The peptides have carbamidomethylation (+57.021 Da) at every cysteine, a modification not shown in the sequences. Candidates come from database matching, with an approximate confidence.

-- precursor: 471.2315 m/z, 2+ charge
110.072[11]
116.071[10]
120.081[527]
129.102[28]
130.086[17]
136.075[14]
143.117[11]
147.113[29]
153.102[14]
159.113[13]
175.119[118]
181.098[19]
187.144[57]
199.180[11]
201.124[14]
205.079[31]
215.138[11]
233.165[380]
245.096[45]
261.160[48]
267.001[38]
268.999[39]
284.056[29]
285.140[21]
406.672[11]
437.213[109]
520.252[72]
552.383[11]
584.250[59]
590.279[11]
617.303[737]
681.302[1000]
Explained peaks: immonium F = 120.081; y_1 = 175.119; a_2 = 233.165; int PM[Oxidation] = 245.096; b_2 = 261.160; y_3 = 437.213; y_4-CH4SO = 520.252; y_4 = 584.250; y_5-CH4SO = 617.303; y_5 = 681.302
Top candidate: FLPM[Oxidation]FDR (0.95)
Monoisotopic mass: 940.4477 Da | Mass error: +0.8 ppm | Share of listed intensity explained: 87% | Cleavages seen: 4 of 6 | Measured neutral mass: 940.448 Da | Order taken from the database: F1-L2, F5-D6

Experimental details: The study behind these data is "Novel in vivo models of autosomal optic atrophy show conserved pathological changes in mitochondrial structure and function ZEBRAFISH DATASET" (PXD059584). Sample source (organism): Danio rerio. Experimental condition: material: larval heads. The peptides come from proteins digested with trypsin. The spectra were recorded on Q Exactive. The peak lists were processed by MaxQuant, which moves fragments of known charge to their 1+ m/z.